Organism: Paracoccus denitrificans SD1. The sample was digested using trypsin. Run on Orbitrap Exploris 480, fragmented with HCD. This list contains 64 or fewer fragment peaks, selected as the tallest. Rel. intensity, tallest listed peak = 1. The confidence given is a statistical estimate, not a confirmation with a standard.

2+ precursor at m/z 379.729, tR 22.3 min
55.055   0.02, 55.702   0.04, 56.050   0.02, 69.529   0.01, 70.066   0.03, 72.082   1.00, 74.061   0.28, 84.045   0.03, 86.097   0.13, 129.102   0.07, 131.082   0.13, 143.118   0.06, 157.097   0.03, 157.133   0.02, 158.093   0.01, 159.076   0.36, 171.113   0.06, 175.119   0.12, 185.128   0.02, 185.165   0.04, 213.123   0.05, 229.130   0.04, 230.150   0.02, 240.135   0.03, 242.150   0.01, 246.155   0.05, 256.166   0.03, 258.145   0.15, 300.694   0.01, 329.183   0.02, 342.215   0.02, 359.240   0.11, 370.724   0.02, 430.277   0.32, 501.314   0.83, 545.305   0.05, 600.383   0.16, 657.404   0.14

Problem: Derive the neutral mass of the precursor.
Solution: 757.443 Da = 2 × (m/z − 1.00728).

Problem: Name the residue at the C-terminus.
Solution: Arginine, symbol R.

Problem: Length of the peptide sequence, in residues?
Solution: Residue count: 8.

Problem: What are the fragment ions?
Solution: 175.119 [y(1)], 246.155 [y(2)], 359.240 [y(3)], 430.277 [y(4)], 501.314 [y(5)], 600.383 [y(6)], 300.694 [y(6)^2+], 657.404 [y(7)], 159.076 [b(2)], 258.145 [b(3)], 329.183 [b(4)], 158.093 [y(1)-NH3], 229.130 [y(2)-NH3], 342.215 [y(3)-NH3], 240.135 [b(3)-H2O], 74.061 [a(1)], 131.082 [a(2)], 230.150 [a(3)], 370.724 [prec-H2O^2+], 129.102 [int. GV-CO], 143.118 [int. VA-CO], 157.097 [int. GV], 157.133 [int. AL-CO], 171.113 [int. VA], 185.128 [int. AL], 242.150 [int. VAA], 256.166 [int. AAL], 72.082 [immonium V], 86.097 [immonium L/I]

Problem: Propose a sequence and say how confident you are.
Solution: TGVAALAR [0.99]

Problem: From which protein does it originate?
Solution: Acetolactate synthase small subunit (Pden_2170, A1B418), residues 177 to 184.

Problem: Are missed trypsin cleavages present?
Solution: None present.

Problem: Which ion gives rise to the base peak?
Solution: Ion: immonium V. m/z: 72.082. Corresponds to the immonium ion of valine.

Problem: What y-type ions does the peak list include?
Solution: y1, y2, y3, y4, y5, y6 and y7.